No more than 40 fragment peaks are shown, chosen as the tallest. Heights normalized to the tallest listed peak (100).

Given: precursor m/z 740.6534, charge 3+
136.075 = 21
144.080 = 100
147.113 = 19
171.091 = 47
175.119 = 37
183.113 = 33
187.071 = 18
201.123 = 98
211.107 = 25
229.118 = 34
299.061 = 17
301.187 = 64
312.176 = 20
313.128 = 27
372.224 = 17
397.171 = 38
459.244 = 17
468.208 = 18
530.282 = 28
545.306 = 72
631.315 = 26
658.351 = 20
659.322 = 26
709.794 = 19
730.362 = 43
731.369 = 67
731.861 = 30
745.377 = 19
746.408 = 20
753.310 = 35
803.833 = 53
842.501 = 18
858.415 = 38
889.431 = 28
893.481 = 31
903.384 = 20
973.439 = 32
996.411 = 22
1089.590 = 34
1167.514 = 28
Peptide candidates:
#1 EVADAQTSSNDEDGAAEAFHR: 0.99
Modifications: none; Chemical formula: C89H134N28O39; Explained intensity: 46%; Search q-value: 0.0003; Precursor neutral mass: 2218.938 Da; Order taken from the database: E1-V2, A3-D4, A5-Q6, S9-E12, G14-A15
Assigned peaks: 175.119 = y1; 312.176 = y2; 459.244 = y3; 530.282 = y4; 659.322 = y5; 730.362 = y6; 858.415 = y8; 973.439 = y9; 709.794 = y13 2+; 753.310 = y14 2+; 803.833 = y15 2+; 903.384 = y17 2+; 996.411 = y19 2+; 229.118 = b2; 211.107 = b2-H2O; 397.171 = b4-H2O; 468.208 = b5-H2O; 201.123 = a2; 187.071 = AD internal

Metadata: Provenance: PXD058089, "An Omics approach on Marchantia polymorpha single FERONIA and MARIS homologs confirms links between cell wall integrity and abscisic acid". The sample is from Marchantia polymorpha. The sample: run type: fraction series; material: thallus with rhizoids; pooled conditions: Tak-1, Tak-2, Mpfer-1, Mpmri-1; extract: strong cation exchange fractionation; fraction: SCX fraction 6. Cleaved with trypsin. Setup: Q Exactive Plus, HCD.